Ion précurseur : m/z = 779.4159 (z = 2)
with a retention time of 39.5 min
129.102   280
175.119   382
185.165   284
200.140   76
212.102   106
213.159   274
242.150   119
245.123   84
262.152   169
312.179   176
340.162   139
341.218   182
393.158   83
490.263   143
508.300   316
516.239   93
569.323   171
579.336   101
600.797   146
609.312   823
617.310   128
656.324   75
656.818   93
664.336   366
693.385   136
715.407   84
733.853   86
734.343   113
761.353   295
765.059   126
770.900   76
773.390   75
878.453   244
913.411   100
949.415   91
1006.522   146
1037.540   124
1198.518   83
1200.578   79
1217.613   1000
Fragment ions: 1217.61 is y11; 609.31 is y11++; 175.12 is y1; 508.30 is y4; 185.17 is a2; 213.16 is b2; 878.45 is y8; 341.22 is b3; 312.18 is y2; 1006.52 is y9; 600.80 is y11-NH3++; 340.16 is int QPN; 693.39 is y6; 242.15 is int LQ; 212.10 is int PN; 579.34 is y5; 1200.58 is y11-NH3; 770.90 is precursor-NH3++
Rank 1: VLQPNQGQNAPVHR, probability 0.99
PTMs: none
Elemental formula: C66H108N24O20
Error: +0.0 ppm
Intensity explained: 62%
Bonds covered: 9 of 13
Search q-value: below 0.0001
Measured neutral mass: 1556.817 Da

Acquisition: The study covers Homo sapiens and Mus musculus. Proteolysis was carried out with trypsin. Acquired on Q Exactive.